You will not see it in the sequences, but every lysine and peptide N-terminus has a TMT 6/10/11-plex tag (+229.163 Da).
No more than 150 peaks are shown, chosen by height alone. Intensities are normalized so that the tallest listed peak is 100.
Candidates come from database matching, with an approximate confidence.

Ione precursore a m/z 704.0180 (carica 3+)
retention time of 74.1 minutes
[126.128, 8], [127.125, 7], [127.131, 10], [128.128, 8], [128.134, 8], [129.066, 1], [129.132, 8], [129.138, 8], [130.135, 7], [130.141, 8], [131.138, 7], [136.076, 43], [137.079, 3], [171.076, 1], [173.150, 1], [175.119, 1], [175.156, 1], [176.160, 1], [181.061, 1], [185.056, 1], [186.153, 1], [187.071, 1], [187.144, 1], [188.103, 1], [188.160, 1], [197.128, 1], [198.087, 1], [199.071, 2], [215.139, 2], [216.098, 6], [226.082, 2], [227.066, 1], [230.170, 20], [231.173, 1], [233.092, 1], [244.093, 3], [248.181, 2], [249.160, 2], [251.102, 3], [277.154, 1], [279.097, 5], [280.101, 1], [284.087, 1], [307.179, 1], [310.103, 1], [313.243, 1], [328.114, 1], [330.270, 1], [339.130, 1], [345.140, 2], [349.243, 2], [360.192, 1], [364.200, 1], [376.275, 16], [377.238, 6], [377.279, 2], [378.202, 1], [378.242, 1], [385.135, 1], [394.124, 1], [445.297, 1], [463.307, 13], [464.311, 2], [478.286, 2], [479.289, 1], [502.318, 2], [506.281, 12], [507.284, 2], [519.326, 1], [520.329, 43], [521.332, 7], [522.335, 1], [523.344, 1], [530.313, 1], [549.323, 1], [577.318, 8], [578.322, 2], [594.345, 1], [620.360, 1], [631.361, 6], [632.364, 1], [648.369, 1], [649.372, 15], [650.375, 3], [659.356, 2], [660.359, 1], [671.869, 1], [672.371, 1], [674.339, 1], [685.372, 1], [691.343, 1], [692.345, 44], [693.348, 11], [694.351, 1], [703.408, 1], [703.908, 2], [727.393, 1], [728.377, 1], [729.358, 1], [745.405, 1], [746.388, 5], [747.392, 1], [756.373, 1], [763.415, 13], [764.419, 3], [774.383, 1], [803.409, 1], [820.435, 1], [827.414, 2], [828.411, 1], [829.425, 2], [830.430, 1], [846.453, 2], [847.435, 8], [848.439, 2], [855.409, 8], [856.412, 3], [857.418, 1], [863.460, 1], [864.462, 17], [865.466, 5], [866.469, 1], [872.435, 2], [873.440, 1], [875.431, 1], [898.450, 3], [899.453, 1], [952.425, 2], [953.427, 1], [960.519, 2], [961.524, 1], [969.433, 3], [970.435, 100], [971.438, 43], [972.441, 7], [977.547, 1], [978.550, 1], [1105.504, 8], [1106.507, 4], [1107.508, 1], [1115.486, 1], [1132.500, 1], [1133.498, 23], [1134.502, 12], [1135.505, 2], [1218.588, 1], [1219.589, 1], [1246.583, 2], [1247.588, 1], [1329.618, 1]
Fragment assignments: 376.28 (y1), 463.31 (y2), 520.33 (y3), 649.37 (y4), 763.42 (y5), 864.46 (y6), 977.55 (y7), 377.24 (b1), 506.28 (b2), 577.32 (b3), 692.35 (b4), 855.41 (b5), 970.44 (b6), 1133.50 (b7), 1246.58 (b8), 445.30 (y2-H2O), 502.32 (y3-H2O), 631.36 (y4-H2O), 745.41 (y5-H2O), 746.39 (y5-NH3), 846.45 (y6-H2O), 847.44 (y6-NH3), 960.52 (y7-NH3), 674.34 (b4-H2O), 952.43 (b6-H2O), 1115.49 (b7-H2O), 1329.62 (b9-H2O), 349.24 (a1), 478.29 (a2), 549.32 (a3), 827.41 (a5), 1105.50 (a7), 1218.59 (a8), 187.07 (internal AD), 187.14 (internal IT-CO), 188.10 (internal TN-CO), 197.13 (internal IT-H2O), 198.09 (internal TN-H2O), 215.14 (internal IT), 216.10 (internal TN), 226.08 (internal NE-H2O), 244.09 (internal NE), 249.16 (internal YI-CO), 251.10 (internal DY-CO), 277.15 (internal YI), 279.10 (internal DY), 345.14 (internal TNE), 360.19 (internal YIT-H2O), 378.20 (internal YIT), 394.12 (internal DYD), 136.08 (imm(Y)), 230.17 (intact tag), 126.13 (tag reporter), 127.13 (tag reporter), 127.13 (tag reporter), 128.13 (tag reporter), 128.13 (tag reporter), 129.13 (tag reporter), 129.14 (tag reporter), 130.14 (tag reporter), 130.14 (tag reporter), 131.14 (tag reporter), 137.08 (imm(Y) isotope), 231.17 (intact tag isotope), 280.10 (internal DY isotope), 377.28 (y1 isotope), 378.24 (b1 isotope), 464.31 (y2 isotope), 479.29 (a2 isotope), 507.28 (b2 isotope), 521.33 (y3 isotope), 522.34 (y3 2nd isotope), 578.32 (b3 isotope), 632.36 (y4-H2O isotope), 650.38 (y4 isotope), 693.35 (b4 isotope), 694.35 (b4 2nd isotope), 747.39 (y5-NH3 isotope), 764.42 (y5 isotope), 828.41 (a5 isotope), 848.44 (y6-NH3 isotope), 856.41 (b5 isotope), 857.42 (b5 2nd isotope), 865.47 (y6 isotope), 866.47 (y6 2nd isotope), 953.43 (b6-H2O isotope), 961.52 (y7-NH3 isotope), 971.44 (b6 isotope), 972.44 (b6 2nd isotope), 978.55 (y7 isotope), 1106.51 (a7 isotope), 1107.51 (a7 2nd isotope), 1134.50 (b7 isotope), 1135.51 (b7 2nd isotope), 1219.59 (a8 isotope), 1247.59 (b8 isotope)
Top candidate: FEADYDYITNEGSK
ID confidence: 99%
Calculated mass: 2109.0308 Da | Precursor error: +0.6 ppm | Matched intensity: 93% | Bonds covered: 13 of 13 | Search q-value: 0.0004 | Observed mass: 2109.032 Da

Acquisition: Source species: Drosophila melanogaster. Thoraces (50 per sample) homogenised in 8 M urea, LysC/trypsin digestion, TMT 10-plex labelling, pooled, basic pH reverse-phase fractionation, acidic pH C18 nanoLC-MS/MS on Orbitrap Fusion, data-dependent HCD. Sample details: run type: fraction series; strain: w1118; material: thorax (skeletal muscle), male; mixed conditions: age 1 week and 8 weeks; fraction: 8. Peptides were generated by digestion with trypsin. Recorded with HCD fragmentation (instrument: Orbitrap Fusion).